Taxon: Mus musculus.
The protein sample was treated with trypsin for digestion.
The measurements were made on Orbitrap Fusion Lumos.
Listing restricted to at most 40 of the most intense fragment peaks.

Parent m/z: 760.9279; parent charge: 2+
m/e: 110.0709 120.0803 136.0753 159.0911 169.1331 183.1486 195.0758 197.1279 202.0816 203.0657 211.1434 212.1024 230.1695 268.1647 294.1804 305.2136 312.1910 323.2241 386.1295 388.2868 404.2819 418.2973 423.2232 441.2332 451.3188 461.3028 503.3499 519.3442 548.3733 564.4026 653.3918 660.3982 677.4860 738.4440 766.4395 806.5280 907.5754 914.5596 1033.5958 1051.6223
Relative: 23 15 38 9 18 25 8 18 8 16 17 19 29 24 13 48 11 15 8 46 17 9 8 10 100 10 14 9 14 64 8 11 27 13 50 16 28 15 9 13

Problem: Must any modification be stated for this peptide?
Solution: Yes. Modification(s): a TMTpro tag on K11.

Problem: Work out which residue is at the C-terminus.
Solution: Lysine, symbol K.

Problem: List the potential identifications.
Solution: SDSNPLTEILK(tmtpro) (confidence 0.99)

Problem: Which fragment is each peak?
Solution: 203.07 b2 | 294.18 internal PLT-H2O | 305.21 tag ion | 312.19 internal PLT | 386.13 b4-H2O | 441.23 internal PLTE | 451.32 y1 | 564.40 y2 | 677.49 y3 | 806.53 y4 | 907.58 y5